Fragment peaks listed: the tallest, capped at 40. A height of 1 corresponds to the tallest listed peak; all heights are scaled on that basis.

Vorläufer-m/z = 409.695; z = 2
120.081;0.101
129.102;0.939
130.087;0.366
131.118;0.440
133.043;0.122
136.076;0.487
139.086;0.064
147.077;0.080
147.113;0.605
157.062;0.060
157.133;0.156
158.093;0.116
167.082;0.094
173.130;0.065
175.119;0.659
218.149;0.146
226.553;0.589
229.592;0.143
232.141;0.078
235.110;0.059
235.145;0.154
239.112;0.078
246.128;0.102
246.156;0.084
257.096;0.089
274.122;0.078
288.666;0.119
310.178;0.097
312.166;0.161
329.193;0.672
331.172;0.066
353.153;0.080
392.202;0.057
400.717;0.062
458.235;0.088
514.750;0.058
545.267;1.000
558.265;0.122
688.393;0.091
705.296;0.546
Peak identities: 133.043 is Imm-C(cam), 158.093 is y1-NH3, 175.119 is y1, 232.141 is y2, 246.128 is a2, 274.122 is b2, 312.166 is y3-NH3, 329.193 is y3, 353.153 is y6 2+, 458.235 is y4, 545.267 is y5, 705.296 is y6
Top candidate: LC[+57.0215]SEPGR - high
Molecular formula: C32H55N11O12S
Matched intensity: 40%
Source protein: Response regulator (CBS1_04170, A0ABX5QRE2)
Protein's organism: Fervidobacterium changbaicum
Order not shown by the fragments: none

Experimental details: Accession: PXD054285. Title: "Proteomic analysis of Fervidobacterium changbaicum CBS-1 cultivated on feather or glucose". In terms of species, the sample is from Fervidobacterium changbaicum. The sample: strain: CBS-1; genome: CP026721. For digestion, trypsin was used. For these measurements the instrument was Orbitrap Exploris 480.